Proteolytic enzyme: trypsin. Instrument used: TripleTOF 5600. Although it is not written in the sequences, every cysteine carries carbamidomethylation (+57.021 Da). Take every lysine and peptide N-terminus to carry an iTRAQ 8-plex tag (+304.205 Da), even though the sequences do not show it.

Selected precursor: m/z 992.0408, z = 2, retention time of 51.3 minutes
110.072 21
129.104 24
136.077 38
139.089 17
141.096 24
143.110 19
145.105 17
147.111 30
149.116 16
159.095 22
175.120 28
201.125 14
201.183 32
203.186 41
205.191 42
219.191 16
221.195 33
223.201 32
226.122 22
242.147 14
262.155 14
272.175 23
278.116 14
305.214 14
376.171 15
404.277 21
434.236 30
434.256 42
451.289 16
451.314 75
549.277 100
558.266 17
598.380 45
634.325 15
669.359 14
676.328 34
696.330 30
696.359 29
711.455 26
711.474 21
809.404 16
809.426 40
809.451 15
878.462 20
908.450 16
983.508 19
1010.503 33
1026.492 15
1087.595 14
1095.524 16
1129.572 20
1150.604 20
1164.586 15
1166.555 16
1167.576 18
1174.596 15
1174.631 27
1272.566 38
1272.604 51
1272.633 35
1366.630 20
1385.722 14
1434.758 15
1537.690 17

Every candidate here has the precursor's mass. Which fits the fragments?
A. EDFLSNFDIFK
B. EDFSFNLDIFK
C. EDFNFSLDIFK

A - EDFLSNFDIFK.

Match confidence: 0.90
Fragment assignments: {"434.256": "b1", "451.314": "y1", "549.277": "b2", "598.380": "y2", "711.474": "y3", "809.426": "b4", "809.451": "y4-NH3", "878.462": "b5-H2O", "983.508": "prec-NH3++", "1010.503": "b6", "1087.595": "y6", "1174.631": "y7", "1272.604": "b8"}